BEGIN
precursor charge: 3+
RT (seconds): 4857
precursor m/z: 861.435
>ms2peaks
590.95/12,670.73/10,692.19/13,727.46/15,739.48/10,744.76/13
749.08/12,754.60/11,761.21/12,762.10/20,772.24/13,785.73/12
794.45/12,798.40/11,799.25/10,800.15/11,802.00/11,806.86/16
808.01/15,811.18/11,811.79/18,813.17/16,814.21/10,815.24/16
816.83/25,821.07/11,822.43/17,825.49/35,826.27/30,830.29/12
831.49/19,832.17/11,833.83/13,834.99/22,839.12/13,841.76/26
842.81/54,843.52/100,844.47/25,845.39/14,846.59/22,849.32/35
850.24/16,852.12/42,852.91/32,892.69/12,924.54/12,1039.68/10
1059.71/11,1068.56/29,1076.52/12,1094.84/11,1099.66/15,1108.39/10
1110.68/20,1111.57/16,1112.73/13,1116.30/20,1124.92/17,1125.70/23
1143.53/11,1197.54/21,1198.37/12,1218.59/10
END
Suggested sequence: ITTKEEIAQVASISANNDSYIGEK isolated at M+1
Estimated confidence: speculative
Not ruled out: ITTKEEIAQ[Deamidated]VASISANNDSYIGEK (speculative)
The extra dalton could be deamidation or an isotope peak.
Measured neutral mass: 2581.283 Da (M+1 peak)
Fragment annotation (first sequence): 1068.56 -> b20 2+; 1197.54 -> y11; 1110.68 -> y10; 1111.57 -> y10 isotope; 772.24 -> b15 2+; 1198.37 -> y11 isotope; 1039.68 -> y9

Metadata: Material from Borreliella burgdorferi was analysed. Protein cleavage by trypsin. Instrument: LTQ Orbitrap Velos, CID. Fragment masses are of low resolution, good to about 0.5 m/z.